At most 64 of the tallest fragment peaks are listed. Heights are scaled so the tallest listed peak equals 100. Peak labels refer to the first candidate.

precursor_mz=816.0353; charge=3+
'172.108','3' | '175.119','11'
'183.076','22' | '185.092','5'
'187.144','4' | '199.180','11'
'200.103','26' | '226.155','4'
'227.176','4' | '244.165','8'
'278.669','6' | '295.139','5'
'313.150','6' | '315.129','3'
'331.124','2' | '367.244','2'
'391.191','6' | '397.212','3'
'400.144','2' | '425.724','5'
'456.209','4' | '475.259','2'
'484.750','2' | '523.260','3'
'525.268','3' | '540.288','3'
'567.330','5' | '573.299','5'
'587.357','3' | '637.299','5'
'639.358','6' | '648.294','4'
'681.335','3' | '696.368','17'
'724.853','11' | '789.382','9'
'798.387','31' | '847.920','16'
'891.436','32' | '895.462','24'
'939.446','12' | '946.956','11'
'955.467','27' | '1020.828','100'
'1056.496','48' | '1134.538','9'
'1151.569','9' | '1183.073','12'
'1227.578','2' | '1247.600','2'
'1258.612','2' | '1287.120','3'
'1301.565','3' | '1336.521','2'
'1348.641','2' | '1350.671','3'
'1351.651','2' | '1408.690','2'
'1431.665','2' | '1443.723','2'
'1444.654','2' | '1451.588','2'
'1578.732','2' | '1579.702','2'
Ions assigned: y1 +R (175.119), y4 +YNA (523.260), y5 +N (637.299), y12 (1451.588), y13 +K (1579.702), b2 +LL (227.176), b11-NH3²⁺ (648.294), a2 (199.180)
First choice: LLGEQYYKDAMEQCHNYNAR [90%]
Modifications: none; Bonds covered: 6 of 19; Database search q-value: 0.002; Protein match: Zinc finger protein ubi-d4 (Dpf2, Q61103); Position in protein: 11-30; Organism: Mus musculus; Stretches of unproven order: G3-Y7, D9-H15, Y17-A19

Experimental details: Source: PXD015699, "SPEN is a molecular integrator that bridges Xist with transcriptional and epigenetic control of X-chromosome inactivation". The sample was taken from Mus musculus. Nuclear extracts from 50 million cells, sonication and Benzonase digestion, overnight GFP-trap magnetic agarose immunoprecipitation, five washes. Sample details: material: nuclear extract; extract: GFP-trap immunoprecipitate. The protease here was trypsin. Instrument: Q Exactive HF-X (fragmentation by HCD).